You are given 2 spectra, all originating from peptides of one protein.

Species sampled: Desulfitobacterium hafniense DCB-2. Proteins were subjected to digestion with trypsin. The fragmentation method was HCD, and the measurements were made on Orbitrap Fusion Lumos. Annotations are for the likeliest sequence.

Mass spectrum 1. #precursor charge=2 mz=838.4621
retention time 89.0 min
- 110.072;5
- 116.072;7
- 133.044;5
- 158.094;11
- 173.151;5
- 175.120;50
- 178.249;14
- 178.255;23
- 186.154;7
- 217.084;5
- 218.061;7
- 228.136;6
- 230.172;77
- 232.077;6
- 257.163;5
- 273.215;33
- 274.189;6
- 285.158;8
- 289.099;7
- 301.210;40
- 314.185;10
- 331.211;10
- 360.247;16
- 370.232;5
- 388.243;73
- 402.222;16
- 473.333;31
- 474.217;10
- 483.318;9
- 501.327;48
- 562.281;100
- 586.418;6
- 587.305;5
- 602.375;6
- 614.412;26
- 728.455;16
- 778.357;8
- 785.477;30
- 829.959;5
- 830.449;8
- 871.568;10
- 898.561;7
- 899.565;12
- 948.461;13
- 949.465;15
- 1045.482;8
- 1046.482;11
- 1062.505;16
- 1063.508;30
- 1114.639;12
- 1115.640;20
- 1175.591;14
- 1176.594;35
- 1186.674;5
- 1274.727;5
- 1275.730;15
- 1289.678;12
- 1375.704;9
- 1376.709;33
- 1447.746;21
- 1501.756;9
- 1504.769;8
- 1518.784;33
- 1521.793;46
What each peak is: 562.281 = y5 | 230.172 = intact tag | 388.243 = b2 | 175.120 = y1 | 501.327 = b3 | 301.210 = b1 | 273.215 = a1 | 473.333 = a3 | 785.477 = b6 | 614.412 = b4 | 728.455 = b5 | 1062.505 = y10 | 360.247 = a2 | 949.465 = y9 M+1 | 1175.591 = y11 | 948.461 = y9 | 1114.639 = b9 | 158.094 = y1-NH3 | 314.185 = y3-NH3 | 331.211 = y3 | 474.217 = y4-NH3 | 1375.704 = y13 | 483.318 = b3-H2O | 1045.482 = y10-NH3 | 778.357 = y7 | 285.158 = int. ING | 898.561 = b7 | 289.099 = int. AC[Carbamidomethyl]G | 218.061 = int. C[Carbamidomethyl]G | 228.136 = int. IN | 274.189 = y2 | 586.418 = a4 | 232.077 = int. AC[Carbamidomethyl] | 133.044 = Imm-C(cam) | 370.232 = b2-H2O | 257.163 = y2-NH3 | 217.084 = int. TD
Rank 1: [TMT6plex]-ASIINGITDAC[Carbamidomethyl]GVR (almost certain)

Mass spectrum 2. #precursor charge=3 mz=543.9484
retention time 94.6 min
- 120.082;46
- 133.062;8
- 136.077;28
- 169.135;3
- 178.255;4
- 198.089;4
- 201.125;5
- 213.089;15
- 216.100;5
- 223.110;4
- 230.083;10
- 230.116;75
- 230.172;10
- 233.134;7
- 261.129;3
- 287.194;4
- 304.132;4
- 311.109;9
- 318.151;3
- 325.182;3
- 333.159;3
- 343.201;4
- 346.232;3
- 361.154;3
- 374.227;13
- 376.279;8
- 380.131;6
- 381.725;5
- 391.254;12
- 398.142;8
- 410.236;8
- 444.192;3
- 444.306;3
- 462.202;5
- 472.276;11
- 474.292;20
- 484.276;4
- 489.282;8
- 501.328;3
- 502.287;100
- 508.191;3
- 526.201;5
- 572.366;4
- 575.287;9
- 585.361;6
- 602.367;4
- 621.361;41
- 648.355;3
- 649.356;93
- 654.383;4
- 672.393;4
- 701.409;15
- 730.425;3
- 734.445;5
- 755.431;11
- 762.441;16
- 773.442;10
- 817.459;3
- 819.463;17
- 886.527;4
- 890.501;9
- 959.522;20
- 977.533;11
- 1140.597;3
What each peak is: 502.287 = b3 | 649.356 = b4 | 230.116 = y2 | 120.082 = Imm-F | 621.361 = a4 | 136.077 = Imm-Y | 959.522 = b8-H2O | 474.292 = a3 | 819.463 = b6 | 762.441 = b5 | 213.089 = y2-NH3 | 374.227 = b2 | 977.533 = b8 | 230.172 = intact tag | 311.109 = int. YM[Oxidation] | 890.501 = b7 | 133.062 = y1 | 398.142 = int. SYM[Oxidation] | 233.134 = int. M[Oxidation]I-CO | 380.131 = int. SYM[Oxidation]-H2O | 734.445 = a5 | 216.100 = int. SQ | 484.276 = b3-H2O | 343.201 = y3 | 198.089 = int. SQ-H2O | 287.194 = b1 | 346.232 = a2 | 1140.597 = b9 | 261.129 = int. M[Oxidation]I
Rank 1: [TMT6plex]-GSQFIGASYM[Oxidation]IPN (almost certain)

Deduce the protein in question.
Aldehyde oxidase and xanthine dehydrogenase molybdopterin binding (Dhaf_3146, B8G1B6).

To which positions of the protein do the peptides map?
GSQFIGASYMIPN (503-515), ASIINGITDACGVR (878-891).

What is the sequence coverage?
Residue count: 27 covered of 910 total (3%).